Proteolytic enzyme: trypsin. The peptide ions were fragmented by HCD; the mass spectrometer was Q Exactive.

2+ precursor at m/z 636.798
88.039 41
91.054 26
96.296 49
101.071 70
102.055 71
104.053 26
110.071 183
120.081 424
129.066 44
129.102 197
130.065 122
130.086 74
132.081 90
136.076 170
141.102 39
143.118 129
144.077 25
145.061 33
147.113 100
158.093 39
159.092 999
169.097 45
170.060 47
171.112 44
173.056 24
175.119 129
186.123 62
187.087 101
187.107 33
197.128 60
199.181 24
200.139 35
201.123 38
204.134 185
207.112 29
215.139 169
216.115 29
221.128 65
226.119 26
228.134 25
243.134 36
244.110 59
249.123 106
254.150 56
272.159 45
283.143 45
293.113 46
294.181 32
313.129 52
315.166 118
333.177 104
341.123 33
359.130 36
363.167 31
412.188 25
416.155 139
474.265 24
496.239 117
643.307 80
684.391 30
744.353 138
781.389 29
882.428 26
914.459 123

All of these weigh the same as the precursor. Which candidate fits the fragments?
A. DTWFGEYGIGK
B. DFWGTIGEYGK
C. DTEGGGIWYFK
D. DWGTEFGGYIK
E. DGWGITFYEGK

Choice E (DGWGITFYEGK). A count of matched b and y ions gives 2 for A, 3 for B, 2 for C, 3 for D and 10 for E.

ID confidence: 99%
Peak assignments:
159.09 → immonium W
120.08 → immonium F
129.10 → y1-H2O
204.13 → y2
136.08 → immonium Y
215.14 → internal-IT
416.16 → b4
744.35 → y6
143.12 → internal-GI-CO
914.46 → y8
315.17 → y3-H2O
496.24 → y4
249.12 → internal-TF
333.18 → y3
147.11 → y1
643.31 → y5
130.09 → y1-NH3
102.06 → immonium E
221.13 → internal-TF-CO
186.12 → y2-H2O
197.13 → internal-IT-H2O
244.11 → internal-GW
254.15 → internal-GIT-H2O
293.11 → internal-YE
272.16 → internal-GIT
171.11 → internal-GI
88.04 → a1
359.13 → b3
187.11 → y2-NH3
341.12 → b3-H2O
145.06 → a2
216.12 → internal-GW-CO
412.19 → internal-TFY
173.06 → b2